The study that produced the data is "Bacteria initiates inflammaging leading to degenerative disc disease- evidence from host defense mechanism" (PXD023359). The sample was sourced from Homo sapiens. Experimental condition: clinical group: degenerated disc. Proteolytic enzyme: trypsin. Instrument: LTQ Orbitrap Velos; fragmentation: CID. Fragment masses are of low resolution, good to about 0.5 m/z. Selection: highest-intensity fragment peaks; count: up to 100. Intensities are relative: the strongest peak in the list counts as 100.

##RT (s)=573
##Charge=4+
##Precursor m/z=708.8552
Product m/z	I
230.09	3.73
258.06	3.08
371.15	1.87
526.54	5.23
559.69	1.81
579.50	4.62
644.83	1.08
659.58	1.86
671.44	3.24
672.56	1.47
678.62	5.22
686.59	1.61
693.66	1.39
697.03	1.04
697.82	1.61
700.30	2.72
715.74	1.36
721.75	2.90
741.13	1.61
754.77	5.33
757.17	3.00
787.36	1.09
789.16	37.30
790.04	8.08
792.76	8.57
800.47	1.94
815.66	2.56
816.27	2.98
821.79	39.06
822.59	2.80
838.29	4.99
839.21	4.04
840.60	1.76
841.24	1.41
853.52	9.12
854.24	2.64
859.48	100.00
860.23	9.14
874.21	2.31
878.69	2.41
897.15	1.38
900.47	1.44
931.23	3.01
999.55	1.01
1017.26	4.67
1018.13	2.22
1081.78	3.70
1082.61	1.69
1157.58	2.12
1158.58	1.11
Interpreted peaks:
789.16: y(13)++
526.54: y(13)+++
838.29: y(14)++ +V
1017.26: y(18)++
678.62: y(18)+++
1081.78: y(19)++ +E
792.76: y(21)+++ +NV
821.79: y(22)+++ +S
859.48: y(23)+++ +L
258.06: b(2) +[Carbamidomethyl]-SL
671.44: b(6)
1157.58: b(11)
230.09: a(2)
853.52: y(23)-NH3+++ or y(23)-H2O+++
672.56: b(6) iso1
1158.58: b(11) iso1
Rank 1: [Carbamidomethyl]-SLLSNVEGDNAVPM[Oxidation]QHNNRPTQPLK
Posterior probability: 65%
Also possible: [Carbamidomethyl]-SLLSNVEGDNAVP[Oxidation]MQHNNRPTQPLK (prob. 5%); [Carbamidomethyl]-SLLSNVEGDNAVPMQHNNRP[Oxidation]TQPLK (prob. 5%); [Carbamidomethyl]-SLLSNVEGDNAVPMQHNNRPTQP[Oxidation]LK (prob. 5%); another sequence or form (prob. 20%)
Too few site-determining ions to place the modification firmly.
Source protein: Carbonic anhydrase 1 (CA1, P00915) | Protein positions: 229-253 | Protein's organism: Homo sapiens